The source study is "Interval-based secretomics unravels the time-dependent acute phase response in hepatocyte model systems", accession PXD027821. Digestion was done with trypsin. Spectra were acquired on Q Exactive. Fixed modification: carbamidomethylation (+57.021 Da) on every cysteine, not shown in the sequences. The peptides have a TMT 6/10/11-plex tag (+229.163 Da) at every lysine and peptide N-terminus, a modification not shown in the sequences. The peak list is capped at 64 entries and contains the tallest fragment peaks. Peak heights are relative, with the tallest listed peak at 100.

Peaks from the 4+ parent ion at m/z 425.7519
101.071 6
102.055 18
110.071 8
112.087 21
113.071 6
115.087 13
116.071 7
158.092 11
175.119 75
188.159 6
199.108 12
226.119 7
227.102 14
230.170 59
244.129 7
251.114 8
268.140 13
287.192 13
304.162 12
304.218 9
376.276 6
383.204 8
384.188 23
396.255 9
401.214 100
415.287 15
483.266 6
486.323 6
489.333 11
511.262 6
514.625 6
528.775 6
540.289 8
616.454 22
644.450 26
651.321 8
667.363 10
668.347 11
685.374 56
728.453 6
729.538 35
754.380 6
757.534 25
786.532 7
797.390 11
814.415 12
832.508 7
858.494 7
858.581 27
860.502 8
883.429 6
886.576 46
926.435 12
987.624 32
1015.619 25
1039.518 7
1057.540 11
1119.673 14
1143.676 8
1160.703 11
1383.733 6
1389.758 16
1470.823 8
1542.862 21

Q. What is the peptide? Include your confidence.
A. GKLEEQRPER (almost certain)

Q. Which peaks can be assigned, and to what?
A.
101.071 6 imm Q
102.055 18 imm E
110.071 8 none
112.087 21 imm R-NH3
113.071 6 none
115.087 13 none
116.071 7 none
158.092 11 y1-NH3
175.119 75 y1
188.159 6 none
199.108 12 internal PE-CO
226.119 7 none
227.102 14 internal PE
230.170 59 tag ion
244.129 7 none
251.114 8 none
268.140 13 none
287.192 13 b1
304.162 12 y2
304.218 9 none
376.276 6 none
383.204 8 y3-H2O
384.188 23 y3-NH3
396.255 9 none
401.214 100 y3
415.287 15 none
483.266 6 none
486.323 6 none
489.333 11 none
511.262 6 internal EQRP
514.625 6 none
528.775 6 y8++
540.289 8 y4-NH3
616.454 22 a2
644.450 26 b2
651.321 8 none
667.363 10 y5-H2O
668.347 11 y5-NH3
685.374 56 y5
728.453 6 none
729.538 35 a3
754.380 6 none
757.534 25 b3
786.532 7 none
797.390 11 y6-NH3
814.415 12 y6
832.508 7 none
858.494 7 none
858.581 27 a4
860.502 8 none
883.429 6 none
886.576 46 b4
926.435 12 y7-NH3
987.624 32 a5
1015.619 25 b5
1039.518 7 y8-NH3
1057.540 11 none
1119.673 14 none
1143.676 8 b6
1160.703 11 none
1383.733 6 none
1389.758 16 none
1470.823 8 none
1542.862 21 none

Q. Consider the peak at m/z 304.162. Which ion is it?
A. The ion y2 gives the peak at m/z 304.162; it corresponds to the last 2 residues (ER), charge 1+.